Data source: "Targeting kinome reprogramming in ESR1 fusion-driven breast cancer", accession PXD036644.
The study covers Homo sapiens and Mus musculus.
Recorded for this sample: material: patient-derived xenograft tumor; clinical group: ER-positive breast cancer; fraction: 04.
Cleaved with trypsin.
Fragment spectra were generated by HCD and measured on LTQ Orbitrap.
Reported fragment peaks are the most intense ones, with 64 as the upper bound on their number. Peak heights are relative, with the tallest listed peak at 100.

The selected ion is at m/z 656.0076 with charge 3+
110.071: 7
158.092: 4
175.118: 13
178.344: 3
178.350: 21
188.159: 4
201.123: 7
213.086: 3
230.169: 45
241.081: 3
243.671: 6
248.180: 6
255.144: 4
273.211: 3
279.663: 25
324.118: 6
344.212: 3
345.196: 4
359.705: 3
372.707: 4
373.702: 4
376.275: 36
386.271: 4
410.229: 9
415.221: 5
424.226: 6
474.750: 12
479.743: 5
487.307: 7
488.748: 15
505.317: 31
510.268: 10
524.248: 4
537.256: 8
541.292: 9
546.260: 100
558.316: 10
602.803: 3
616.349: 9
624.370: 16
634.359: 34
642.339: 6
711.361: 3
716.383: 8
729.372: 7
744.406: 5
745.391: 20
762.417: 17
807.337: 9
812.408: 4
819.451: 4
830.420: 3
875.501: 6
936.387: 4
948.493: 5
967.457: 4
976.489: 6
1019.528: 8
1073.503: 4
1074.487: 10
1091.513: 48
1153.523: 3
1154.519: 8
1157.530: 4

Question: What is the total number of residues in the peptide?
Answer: Length: 13 residues.

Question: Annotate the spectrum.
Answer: 546.260 (b8^2+), 1091.513 (b8), 230.169 (intact tag), 376.275 (y1), 634.359 (y3), 505.317 (y2), 279.663 (b3^2+), 745.391 (y4-NH3), 762.417 (y4), 488.748 (b7^2+), 1074.487 (b8-NH3), 558.316 (b3), 616.349 (y3-H2O), 541.292 (b3-NH3), 537.256 (b8-H2O^2+), 487.307 (y2-H2O), 729.372 (b5-NH3), 642.339 (b4-NH3), 976.489 (b7), 875.501 (y5), 424.226 (b6^2+), 744.406 (y4-H2O), 948.493 (a7), 415.221 (b6-H2O^2+), 479.743 (b7-H2O^2+), 386.271 (b1), 372.707 (y4-H2O^2+), 1073.503 (b8-H2O), 373.702 (b5^2+), 830.420 (b6-NH3), 602.803 (b9^2+)

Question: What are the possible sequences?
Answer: [+229.1629]-RGDTSTEDIQEEK[+229.1629], probability 0.99

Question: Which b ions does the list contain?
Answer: b1, b3, b5, b6, b7, b8 and b9.

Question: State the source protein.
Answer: C-myc promoter-binding protein (DENND4A, Q7Z401, Homo sapiens), residues 918 to 930.